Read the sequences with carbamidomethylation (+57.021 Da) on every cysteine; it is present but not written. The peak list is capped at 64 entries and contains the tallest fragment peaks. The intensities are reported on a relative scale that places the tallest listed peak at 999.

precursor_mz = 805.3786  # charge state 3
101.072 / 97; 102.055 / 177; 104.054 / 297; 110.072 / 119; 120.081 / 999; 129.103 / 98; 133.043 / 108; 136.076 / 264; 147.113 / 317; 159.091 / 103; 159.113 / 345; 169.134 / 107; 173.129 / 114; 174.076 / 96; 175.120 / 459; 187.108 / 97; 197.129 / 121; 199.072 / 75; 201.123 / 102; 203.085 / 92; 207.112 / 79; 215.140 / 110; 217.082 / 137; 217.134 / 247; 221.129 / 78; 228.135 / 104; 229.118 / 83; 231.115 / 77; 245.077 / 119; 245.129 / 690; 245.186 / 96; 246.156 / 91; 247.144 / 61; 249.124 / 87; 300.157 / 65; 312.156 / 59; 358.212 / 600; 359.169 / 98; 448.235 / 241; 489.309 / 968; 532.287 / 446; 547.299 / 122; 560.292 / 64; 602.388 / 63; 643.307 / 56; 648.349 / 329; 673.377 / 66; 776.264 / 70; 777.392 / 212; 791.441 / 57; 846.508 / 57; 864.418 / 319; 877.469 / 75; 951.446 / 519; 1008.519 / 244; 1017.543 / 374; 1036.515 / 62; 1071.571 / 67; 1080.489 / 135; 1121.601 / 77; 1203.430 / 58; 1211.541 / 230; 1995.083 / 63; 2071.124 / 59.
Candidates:
1. SVDEVQFVAEVMESSETVMAAR (0.99)
Modifications: none | Precursor error: -0.1 ppm | Matched intensity: 39% | Protein's organism: Trypanosoma brucei | Precursor neutral mass: 2413.114 Da | Order not shown by the fragments: S1-V2, D3-V11, M19-A20
Peak identities: y1+ at 175.120, y2+ at 246.156, y4+ at 448.235, y5+ at 547.299, y6+ at 648.349, y7+ at 777.392, y8+ at 864.418, y9+ at 951.446, y10+ at 1080.489, y11+ at 1211.541, b2+ at 187.108, a2+ at 159.113, internal VAE at 300.157, imm(Q) at 101.072, imm(E) at 102.055, imm(M) at 104.054, imm(F) at 120.081

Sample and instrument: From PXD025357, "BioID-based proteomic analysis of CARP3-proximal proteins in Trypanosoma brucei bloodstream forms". The sample was obtained from Trypanosoma brucei. The sample: material: cells; time: bloodstream form. Protease used: trypsin. Data acquired on Q Exactive. Charge deconvolution was applied to those fragments whose charge was readable.